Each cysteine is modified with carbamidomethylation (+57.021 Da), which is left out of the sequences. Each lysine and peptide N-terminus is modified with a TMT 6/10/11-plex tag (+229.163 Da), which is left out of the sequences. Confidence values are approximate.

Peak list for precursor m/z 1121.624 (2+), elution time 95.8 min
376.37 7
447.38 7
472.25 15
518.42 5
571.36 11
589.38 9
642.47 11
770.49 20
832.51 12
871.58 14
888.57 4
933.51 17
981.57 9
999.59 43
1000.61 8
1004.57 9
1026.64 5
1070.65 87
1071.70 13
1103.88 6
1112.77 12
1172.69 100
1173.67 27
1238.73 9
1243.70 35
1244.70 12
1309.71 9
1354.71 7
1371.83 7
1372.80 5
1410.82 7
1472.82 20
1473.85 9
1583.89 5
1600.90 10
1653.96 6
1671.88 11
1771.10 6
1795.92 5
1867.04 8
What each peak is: 376.37: y1; 447.38: y2; 472.25: b2; 518.42: y3; 571.36: b3; 589.38: y4; 642.47: b4; 770.49: b5; 832.51: y7; 871.58: b6; 933.51: y8; 981.57: b7-H2O; 999.59: b7; 1000.61: b7 isotope; 1004.57: y9; 1070.65: b8; 1071.70: b8 isotope; 1112.77: parent-H2O++; 1172.69: y11; 1173.67: y11 isotope; 1238.73: b10; 1243.70: y12; 1244.70: y12 isotope; 1309.71: b11; 1354.71: y13-NH3; 1371.83: y13; 1372.80: y13 isotope; 1410.82: b12; 1472.82: y14; 1473.85: y14 isotope; 1583.89: y15-NH3; 1600.90: y15; 1671.88: y16; 1771.10: y17; 1795.92: b17; 1867.04: b18
Assignment: LEVAQTQAPAATGGEAAAK
P(correct): 99%
Bonds covered: 14 of 18
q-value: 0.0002
Protein match: Protein AHNAK2 (AHNAK2, Q8IVF2)
Protein positions: 5213-5231
Protein's organism: Homo sapiens
Precursor neutral mass: 2241.233 Da
Order not fixed by the main ion series: L1-E2, P9-A10, G13-E15

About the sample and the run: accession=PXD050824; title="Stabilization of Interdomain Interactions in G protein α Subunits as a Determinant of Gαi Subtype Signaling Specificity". The analysed material came from Homo sapiens. Peptides were generated by digestion with trypsin. Instrument: Orbitrap Fusion (fragmentation by CID). The fragment scans are low resolution (about ±0.5 m/z).